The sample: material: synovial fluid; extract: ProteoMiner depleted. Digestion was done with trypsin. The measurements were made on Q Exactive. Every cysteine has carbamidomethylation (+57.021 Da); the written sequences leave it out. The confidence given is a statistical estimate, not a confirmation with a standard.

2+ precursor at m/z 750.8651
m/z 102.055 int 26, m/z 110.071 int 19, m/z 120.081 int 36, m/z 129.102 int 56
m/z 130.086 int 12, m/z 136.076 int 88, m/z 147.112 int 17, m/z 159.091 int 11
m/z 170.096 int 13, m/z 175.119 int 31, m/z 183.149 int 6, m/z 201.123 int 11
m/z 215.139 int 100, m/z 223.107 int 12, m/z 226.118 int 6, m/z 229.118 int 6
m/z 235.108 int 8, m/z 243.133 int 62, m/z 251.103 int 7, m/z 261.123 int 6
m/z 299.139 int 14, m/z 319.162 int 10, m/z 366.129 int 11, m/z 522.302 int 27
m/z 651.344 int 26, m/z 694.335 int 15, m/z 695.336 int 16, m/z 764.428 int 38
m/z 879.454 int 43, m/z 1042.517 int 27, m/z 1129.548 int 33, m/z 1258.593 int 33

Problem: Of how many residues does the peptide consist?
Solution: Residue count: 12.

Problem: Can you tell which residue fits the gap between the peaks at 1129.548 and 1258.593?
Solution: The observed gap, 129.045, agrees with the residue mass of glutamate (E), 129.043.

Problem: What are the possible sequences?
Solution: LEESYDLESFLR
Posterior probability: 99%

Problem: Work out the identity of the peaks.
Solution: 175.119 y1; 522.302 y4; 651.344 y5; 764.428 y6; 879.454 y7; 1042.517 y8; 1129.548 y9; 1258.593 y10; 243.133 b2; 215.139 a2; 201.123 internal-DL-CO; 223.107 internal-SY-CO; 229.118 internal-DL; 235.108 internal-SF; 251.103 internal-SY; 366.129 internal-SYD; 102.055 immonium E; 120.081 immonium F; 136.076 immonium Y

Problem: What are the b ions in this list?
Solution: b2.

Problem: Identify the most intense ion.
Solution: The peak at m/z 215.139 is the ion a2, which here means the first 2 residues (LE), charge 1+, minus CO.

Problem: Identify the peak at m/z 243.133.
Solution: The peak at m/z 243.133 belongs to b2, i.e. the first 2 residues (LE), charge 1+.